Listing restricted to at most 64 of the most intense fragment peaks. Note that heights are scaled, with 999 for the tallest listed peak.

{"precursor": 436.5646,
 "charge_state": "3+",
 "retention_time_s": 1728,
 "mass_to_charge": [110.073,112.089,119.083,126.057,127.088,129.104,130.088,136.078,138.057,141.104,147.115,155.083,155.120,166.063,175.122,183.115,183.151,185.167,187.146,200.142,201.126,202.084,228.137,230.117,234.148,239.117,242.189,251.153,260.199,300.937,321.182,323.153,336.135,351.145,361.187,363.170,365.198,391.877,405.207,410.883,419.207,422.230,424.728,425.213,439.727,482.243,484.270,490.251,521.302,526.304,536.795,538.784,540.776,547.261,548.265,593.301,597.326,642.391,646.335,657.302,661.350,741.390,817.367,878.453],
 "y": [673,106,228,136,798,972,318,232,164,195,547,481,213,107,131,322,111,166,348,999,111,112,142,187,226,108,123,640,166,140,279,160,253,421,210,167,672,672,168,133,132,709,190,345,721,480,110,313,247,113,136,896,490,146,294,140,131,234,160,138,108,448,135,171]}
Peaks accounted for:
110.073 → imm H
129.104 → y1-18
130.088 → y1-17
136.078 → imm Y
147.115 → y1
200.142 → a2
228.137 → b2
234.148 → y2
321.182 → y3
405.207 → y4-17
422.230 → y4
439.727 → y8^2
490.251 → y9^2
521.302 → y5
540.776 → y10^2
597.326 → y11^2
741.390 → y7
878.453 → y8
First choice: NLTTHGYVTSSK
Match confidence: near certain
Modified residues: none
Chemical formula: C56H90N16O20
Calculated mass: 1306.6517 Da
Precursor error: +15.5 ppm
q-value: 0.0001

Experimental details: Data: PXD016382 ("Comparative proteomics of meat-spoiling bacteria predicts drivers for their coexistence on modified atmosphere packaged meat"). Sample conditions: material: bacterial cells; medium: meat simulation medium; time: exponential growth phase. Digestion enzyme: trypsin. The measurements used Q Exactive HF-X as the mass spectrometer and HCD for fragmentation.